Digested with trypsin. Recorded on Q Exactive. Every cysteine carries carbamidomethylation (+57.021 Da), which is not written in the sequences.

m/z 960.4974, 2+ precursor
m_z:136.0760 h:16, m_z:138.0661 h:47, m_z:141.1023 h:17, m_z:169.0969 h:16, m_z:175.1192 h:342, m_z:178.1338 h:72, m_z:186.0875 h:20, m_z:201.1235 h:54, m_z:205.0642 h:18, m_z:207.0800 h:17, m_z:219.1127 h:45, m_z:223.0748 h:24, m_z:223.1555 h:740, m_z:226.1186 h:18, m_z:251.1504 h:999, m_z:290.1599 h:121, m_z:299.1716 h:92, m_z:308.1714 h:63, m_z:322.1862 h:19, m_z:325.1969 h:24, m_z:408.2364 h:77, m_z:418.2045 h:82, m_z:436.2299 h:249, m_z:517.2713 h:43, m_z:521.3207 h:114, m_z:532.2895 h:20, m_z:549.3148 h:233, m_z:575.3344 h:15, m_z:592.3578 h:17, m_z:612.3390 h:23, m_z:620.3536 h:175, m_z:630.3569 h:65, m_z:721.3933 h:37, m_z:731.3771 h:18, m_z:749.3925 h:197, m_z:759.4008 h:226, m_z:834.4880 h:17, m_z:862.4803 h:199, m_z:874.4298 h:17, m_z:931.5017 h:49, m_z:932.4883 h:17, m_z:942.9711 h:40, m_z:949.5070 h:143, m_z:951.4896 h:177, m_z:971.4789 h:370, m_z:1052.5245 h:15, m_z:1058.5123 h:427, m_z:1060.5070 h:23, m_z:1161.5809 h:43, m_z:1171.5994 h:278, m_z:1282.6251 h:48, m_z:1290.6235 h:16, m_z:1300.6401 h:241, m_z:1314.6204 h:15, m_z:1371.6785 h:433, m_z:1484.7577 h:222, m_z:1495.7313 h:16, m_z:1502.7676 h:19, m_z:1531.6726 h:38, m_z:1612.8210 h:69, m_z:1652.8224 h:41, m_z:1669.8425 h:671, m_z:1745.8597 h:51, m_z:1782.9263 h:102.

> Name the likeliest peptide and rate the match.
HLGQLAELSPDELVQDR
Estimated confidence: near certain

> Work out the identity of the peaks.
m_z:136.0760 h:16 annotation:unknown, m_z:138.0661 h:47 annotation:unknown, m_z:141.1023 h:17 annotation:unknown, m_z:169.0969 h:16 annotation:unknown, m_z:175.1192 h:342 annotation:y1, m_z:178.1338 h:72 annotation:unknown, m_z:186.0875 h:20 annotation:internal GQ, m_z:201.1235 h:54 annotation:internal LS, m_z:205.0642 h:18 annotation:unknown, m_z:207.0800 h:17 annotation:unknown, m_z:219.1127 h:45 annotation:unknown, m_z:223.0748 h:24 annotation:unknown, m_z:223.1555 h:740 annotation:a2, m_z:226.1186 h:18 annotation:unknown, m_z:251.1504 h:999 annotation:b2, m_z:290.1599 h:121 annotation:b3-18, m_z:299.1716 h:92 annotation:internal LGQ, m_z:308.1714 h:63 annotation:b3, m_z:322.1862 h:19 annotation:unknown, m_z:325.1969 h:24 annotation:unknown, m_z:408.2364 h:77 annotation:a4, m_z:418.2045 h:82 annotation:y3, m_z:436.2299 h:249 annotation:b4, m_z:517.2713 h:43 annotation:y4, m_z:521.3207 h:114 annotation:a5, m_z:532.2895 h:20 annotation:b5-17, m_z:549.3148 h:233 annotation:b5, m_z:575.3344 h:15 annotation:unknown, m_z:592.3578 h:17 annotation:a6, m_z:612.3390 h:23 annotation:unknown, m_z:620.3536 h:175 annotation:b6, m_z:630.3569 h:65 annotation:y5, m_z:721.3933 h:37 annotation:unknown, m_z:731.3771 h:18 annotation:b7-18, m_z:749.3925 h:197 annotation:b7, m_z:759.4008 h:226 annotation:y6, m_z:834.4880 h:17 annotation:a8, m_z:862.4803 h:199 annotation:b8, m_z:874.4298 h:17 annotation:y7, m_z:931.5017 h:49 annotation:b9-18, m_z:932.4883 h:17 annotation:b9-17, m_z:942.9711 h:40 annotation:unknown, m_z:949.5070 h:143 annotation:b9, m_z:951.4896 h:177 annotation:precursor-18^2, m_z:971.4789 h:370 annotation:y8, m_z:1052.5245 h:15 annotation:unknown, m_z:1058.5123 h:427 annotation:y9, m_z:1060.5070 h:23 annotation:unknown, m_z:1161.5809 h:43 annotation:b11, m_z:1171.5994 h:278 annotation:y10, m_z:1282.6251 h:48 annotation:y11-18, m_z:1290.6235 h:16 annotation:b12, m_z:1300.6401 h:241 annotation:y11, m_z:1314.6204 h:15 annotation:unknown, m_z:1371.6785 h:433 annotation:y12, m_z:1484.7577 h:222 annotation:y13, m_z:1495.7313 h:16 annotation:unknown, m_z:1502.7676 h:19 annotation:unknown, m_z:1531.6726 h:38 annotation:unknown, m_z:1612.8210 h:69 annotation:y14, m_z:1652.8224 h:41 annotation:y15-17, m_z:1669.8425 h:671 annotation:y15, m_z:1745.8597 h:51 annotation:b16, m_z:1782.9263 h:102 annotation:y16.